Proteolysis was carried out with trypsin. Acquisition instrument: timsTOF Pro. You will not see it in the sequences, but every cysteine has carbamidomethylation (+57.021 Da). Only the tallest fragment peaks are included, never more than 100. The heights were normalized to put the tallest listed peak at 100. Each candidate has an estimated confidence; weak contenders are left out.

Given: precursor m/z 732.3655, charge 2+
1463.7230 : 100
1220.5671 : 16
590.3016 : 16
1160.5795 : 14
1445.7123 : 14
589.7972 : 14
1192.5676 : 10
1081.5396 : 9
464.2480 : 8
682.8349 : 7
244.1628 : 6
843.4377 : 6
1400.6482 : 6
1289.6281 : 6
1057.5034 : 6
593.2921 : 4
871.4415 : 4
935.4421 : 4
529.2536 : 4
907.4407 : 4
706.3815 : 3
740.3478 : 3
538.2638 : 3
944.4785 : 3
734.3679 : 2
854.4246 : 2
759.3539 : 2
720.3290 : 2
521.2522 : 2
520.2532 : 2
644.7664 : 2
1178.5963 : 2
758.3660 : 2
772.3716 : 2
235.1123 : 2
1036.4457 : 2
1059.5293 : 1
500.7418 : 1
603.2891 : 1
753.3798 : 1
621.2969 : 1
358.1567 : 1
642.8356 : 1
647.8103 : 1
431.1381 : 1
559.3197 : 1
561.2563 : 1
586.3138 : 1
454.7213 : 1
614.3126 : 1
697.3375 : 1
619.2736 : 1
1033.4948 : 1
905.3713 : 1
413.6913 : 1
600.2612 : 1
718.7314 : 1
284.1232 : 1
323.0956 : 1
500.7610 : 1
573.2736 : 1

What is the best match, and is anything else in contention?
#1 VGEPHTHLEGYPK (0.99)

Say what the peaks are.
244.16 → y2+ +PK
464.25 → y4+ +GY
593.29 → y5+ +E
706.38 → y6+ +L
843.44 → y7+ +H
944.48 → y8+ +T
1081.54 → y9+ +H
1178.60 → y10+ +P
589.80 → y10++
682.83 → y12++ +GE
520.25 → b5+
621.30 → b6+ +T
758.37 → b7+ +H
871.44 → b8+ +L
500.74 → b9++ +E
1057.50 → b10+ +G
529.25 → b10++
1220.57 → b11+ +Y
1160.58 → y10-H2O+
1289.63 → y11-H2O+
603.29 → b6-H2O+
740.35 → b7-H2O+
1192.57 → a11+
1463.72 → precursor+
284.12 → int GEP
590.30 → y10++ M+1

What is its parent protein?
Hemopexin (LOC113108520, A0A6P6Q1X4, Carassius auratus), residues 329 to 341 (other genes whose proteins hold it: 16).

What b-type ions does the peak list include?
b5, b6, b7, b8, b9, b10 and b11.